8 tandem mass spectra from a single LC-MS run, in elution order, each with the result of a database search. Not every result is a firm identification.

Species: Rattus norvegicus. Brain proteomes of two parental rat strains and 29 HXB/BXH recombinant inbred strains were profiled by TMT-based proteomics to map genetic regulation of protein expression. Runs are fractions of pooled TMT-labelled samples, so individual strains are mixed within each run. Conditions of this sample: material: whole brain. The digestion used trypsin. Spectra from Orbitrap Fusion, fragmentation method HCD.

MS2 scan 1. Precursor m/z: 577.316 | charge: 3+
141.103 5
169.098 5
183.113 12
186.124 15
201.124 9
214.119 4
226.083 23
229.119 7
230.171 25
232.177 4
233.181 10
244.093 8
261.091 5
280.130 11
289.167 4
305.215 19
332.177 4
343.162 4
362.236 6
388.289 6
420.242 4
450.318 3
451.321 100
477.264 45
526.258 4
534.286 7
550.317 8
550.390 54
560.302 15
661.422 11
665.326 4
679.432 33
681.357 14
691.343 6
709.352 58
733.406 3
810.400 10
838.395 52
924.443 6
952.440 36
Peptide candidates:
1. [+304.2071]-GDTMENVEVK[+304.2071] (99%)
PTMs: a TMTpro tag on the N-terminus and a TMTpro tag on K10 | Monoisotopic mass: 1728.9213 Da | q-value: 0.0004 | From protein: Neurabin-1 (Ppp1r9a, O35867) | Residues: 848-857 | Taxon: Rattus norvegicus
Labelled peaks: int(NV-CO) 186.124, int(VE-CO) 201.124, int(NV) 214.119, int(EN-H2O) 226.083, int(VE) 229.119, int(EN) 244.093, int(ME) 261.091, cleaved tag 305.215, int(ENV) 343.162, b1+ 362.236, y1+ 451.321, b2+ 477.264, a3+ 550.317, y2+ 550.390, b3-H2O+ 560.302, y3-H2O+ 661.422, y3+ 679.432, a4+ 681.357, b4-H2O+ 691.343, b4+ 709.352, a5+ 810.400, b5+ 838.395, a6+ 924.443, b6+ 952.440

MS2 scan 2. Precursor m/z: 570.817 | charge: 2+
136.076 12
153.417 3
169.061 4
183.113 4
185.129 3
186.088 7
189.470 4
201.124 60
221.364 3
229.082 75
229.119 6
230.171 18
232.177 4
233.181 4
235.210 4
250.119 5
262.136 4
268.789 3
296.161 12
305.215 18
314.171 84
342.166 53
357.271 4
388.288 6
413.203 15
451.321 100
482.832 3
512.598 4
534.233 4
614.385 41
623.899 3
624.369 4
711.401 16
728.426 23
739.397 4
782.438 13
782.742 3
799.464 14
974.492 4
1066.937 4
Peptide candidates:
1. [+42.0106]-ADIANYK[+304.2071] (98%)
PTMs: acetylation on the N-terminus and a TMTpro tag on K7 | Monoisotopic mass: 1139.6147 Da | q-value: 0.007 | From protein: Leucine zipper protein 1 (Luzp1, Q9ESV1) | Residues: 2-8 | Taxon: Rattus norvegicus
Labelled peaks: imm. Y 136.076, int(IA) 185.129, int(AN) 186.088, int(DI-CO) 201.124, b2+ 229.082, int(DI) 229.119, cleaved tag 305.215, a3+ 314.171, b3+ 342.166, b4+ 413.203, y1+ 451.321, y2+ 614.385, y3-NH3+ 711.401, y3+ 728.426, y4-NH3+ 782.438, y4+ 799.464

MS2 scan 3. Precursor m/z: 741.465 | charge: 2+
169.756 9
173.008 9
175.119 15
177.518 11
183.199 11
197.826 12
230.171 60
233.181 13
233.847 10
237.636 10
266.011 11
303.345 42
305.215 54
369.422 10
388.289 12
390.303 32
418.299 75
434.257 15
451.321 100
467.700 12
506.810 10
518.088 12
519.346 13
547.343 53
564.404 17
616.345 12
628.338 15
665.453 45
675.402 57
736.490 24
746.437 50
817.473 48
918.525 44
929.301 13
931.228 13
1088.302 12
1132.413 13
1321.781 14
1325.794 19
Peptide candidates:
1. [+304.2071]-LEQAATLK[+304.2071] (99%)
PTMs: a TMTpro tag on the N-terminus and a TMTpro tag on K8 | Monoisotopic mass: 1480.9110 Da | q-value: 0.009 | From protein: Adenylate cyclase type 1 (Adcy1, A0ABK0LB28) | Residues: 55-62 | Taxon: Rattus norvegicus
Labelled peaks: cleaved tag 305.215, a1+ 390.303, b1+ 418.299, y1+ 451.321, a2+ 519.346, b2+ 547.343, y2+ 564.404, y3+ 665.453, b3+ 675.402, y4+ 736.490, b4+ 746.437, b5+ 817.473, b6+ 918.525

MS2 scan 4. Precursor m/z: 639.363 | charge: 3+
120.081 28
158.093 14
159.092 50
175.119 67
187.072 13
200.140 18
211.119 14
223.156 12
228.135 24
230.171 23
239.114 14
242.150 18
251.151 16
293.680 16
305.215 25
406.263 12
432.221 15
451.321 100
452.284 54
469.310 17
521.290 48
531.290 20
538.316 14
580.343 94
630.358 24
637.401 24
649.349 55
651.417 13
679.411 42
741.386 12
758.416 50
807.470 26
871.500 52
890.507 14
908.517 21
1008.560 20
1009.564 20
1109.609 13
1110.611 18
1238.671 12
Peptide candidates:
1. [+304.2071]-FQVQTHLQVVQER (99%)
PTMs: a TMTpro tag on the N-terminus | Monoisotopic mass: 1915.0600 Da | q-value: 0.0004 | From protein: Amyloid beta precursor like protein 1 (Aplp1, A6J9X4) | Residues: 451-463 | Taxon: Rattus norvegicus
Labelled peaks: imm. F 120.081, y1-NH3+ 158.093, y1+ 175.119, int(QV-CO) 200.140, int(TH-CO) 211.119, int(HL-CO) 223.156, int(QV) 228.135, int(TH) 239.114, int(LQ) 242.150, int(HL) 251.151, cleaved tag 305.215, y3+ 432.221, b1+ 452.284, y4+ 531.290, b2+ 580.343, y5+ 630.358, a3+ 651.417, b3+ 679.411, y6-NH3+ 741.386, y6+ 758.416, b4+ 807.470, y7+ 871.500, b5-H2O+ 890.507, b5+ 908.517, y8+ 1008.560, y8+ isotope 1009.564, y9+ 1109.609

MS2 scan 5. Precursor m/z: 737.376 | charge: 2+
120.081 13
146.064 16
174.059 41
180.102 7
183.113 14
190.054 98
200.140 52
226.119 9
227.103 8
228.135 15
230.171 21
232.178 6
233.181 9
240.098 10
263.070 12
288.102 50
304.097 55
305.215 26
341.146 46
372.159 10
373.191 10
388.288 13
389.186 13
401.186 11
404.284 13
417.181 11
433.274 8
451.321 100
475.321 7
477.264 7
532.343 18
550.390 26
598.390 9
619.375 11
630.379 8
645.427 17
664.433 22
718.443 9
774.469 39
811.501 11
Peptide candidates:
1. [+42.0106]-MNIM[+15.9949]DFNVK[+304.2071] (80%)
2. [+42.0106]-M[+15.9949]NIMDFNVK[+304.2071] (15%)
From protein: Endophilin-B1 (Sh3glb1, Q6AYE2) | Residues: 1-9 | Taxon: Rattus norvegicus
Labelled peaks (top candidate): imm. F 120.081, a1+ 146.064, b1+ 174.059, b2+ 288.102, cleaved tag 305.215, a3+ 373.191, b3+ 401.186, y1+ 451.321, y2+ 550.390, y3+ 664.433, y4+ 811.501

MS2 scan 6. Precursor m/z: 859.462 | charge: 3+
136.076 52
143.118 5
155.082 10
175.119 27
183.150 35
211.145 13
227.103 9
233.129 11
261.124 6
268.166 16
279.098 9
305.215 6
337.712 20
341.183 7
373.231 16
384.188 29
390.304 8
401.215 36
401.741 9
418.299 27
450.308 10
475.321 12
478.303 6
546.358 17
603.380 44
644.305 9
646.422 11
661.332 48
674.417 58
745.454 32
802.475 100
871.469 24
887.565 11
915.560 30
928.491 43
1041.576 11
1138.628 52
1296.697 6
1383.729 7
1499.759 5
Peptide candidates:
1. [+304.2071]-LGAGAAGLYDSGTPLGPLPYPER (99%)
PTMs: a TMTpro tag on the N-terminus | Monoisotopic mass: 2575.3607 Da | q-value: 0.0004
Labelled peaks: imm. Y 136.076, int(GP) 155.082, y1+ 175.119, int(PL-CO) 183.150, int(PL) 211.145, int(PE) 227.103, int(PY-CO) 233.129, int(PY) 261.124, int(PLG) 268.166, int(YD) 279.098, cleaved tag 305.215, y3-NH3+ 384.188, a1+ 390.304, y3+ 401.215, b1+ 418.299, b2+ 475.321, int(PLGPL) 478.303, b3+ 546.358, b4+ 603.380, y5-NH3+ 644.305, a5+ 646.422, y5+ 661.332, b5+ 674.417, b6+ 745.454, b7+ 802.475, y7+ 871.469, a8+ 887.565, b8+ 915.560, y8+ 928.491, y9+ 1041.576, y10+ 1138.628, y12+ 1296.697, y13+ 1383.729

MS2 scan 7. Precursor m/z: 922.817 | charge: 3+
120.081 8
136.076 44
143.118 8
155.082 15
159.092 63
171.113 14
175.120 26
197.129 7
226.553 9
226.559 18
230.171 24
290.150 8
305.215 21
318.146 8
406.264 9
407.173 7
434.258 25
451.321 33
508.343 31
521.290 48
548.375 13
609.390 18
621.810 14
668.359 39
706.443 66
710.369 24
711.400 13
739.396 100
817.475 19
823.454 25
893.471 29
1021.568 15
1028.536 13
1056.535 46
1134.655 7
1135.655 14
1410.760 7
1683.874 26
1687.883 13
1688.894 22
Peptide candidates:
1. [+304.2071]-TDFAPGYWYGIELDQPTGK[+304.2071] (99%)
PTMs: a TMTpro tag on the N-terminus and a TMTpro tag on K19 | Monoisotopic mass: 2765.4198 Da | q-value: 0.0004 | From protein: Similar to CLIP-170-related protein (Predicted) (Clip3, A6J9W1) | Residues: 438-456 | Taxon: Rattus norvegicus
Labelled peaks: imm. F 120.081, imm. Y 136.076, int(GI-CO) 143.118, int(PG) 155.082, imm. W 159.092, int(GI) 171.113, cleaved tag 305.215, int(PGY) 318.146, b1+ 406.264, int(GYW) 407.173, y1+ 451.321, y2+ 508.343, b2+ 521.290, y3+ 609.390, b3+ 668.359, y4+ 706.443, a4+ 711.400, b4+ 739.396, y5-NH3+ 817.475, b6+ 893.471, a7+ 1028.536, b7+ 1056.535

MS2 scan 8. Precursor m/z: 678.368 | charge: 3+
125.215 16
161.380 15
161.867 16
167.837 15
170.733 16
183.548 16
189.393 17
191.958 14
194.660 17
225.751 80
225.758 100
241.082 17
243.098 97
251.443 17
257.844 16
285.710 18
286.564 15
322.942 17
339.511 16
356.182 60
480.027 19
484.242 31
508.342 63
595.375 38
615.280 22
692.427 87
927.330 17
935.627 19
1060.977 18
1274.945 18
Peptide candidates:
1. [+42.0106]-AELQMLLEEEIPSGK[+304.2071] (99%)
PTMs: acetylation on the N-terminus and a TMTpro tag on K15 | Monoisotopic mass: 2032.0723 Da | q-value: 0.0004 | From protein: Abl interactor 1 (Abi1, Q9QZM5) | Residues: 2-16 | Taxon: Rattus norvegicus
Labelled peaks: b2+ 243.098, b3+ 356.182, b4+ 484.242, y2+ 508.342, y3+ 595.375, b5+ 615.280, y4+ 692.427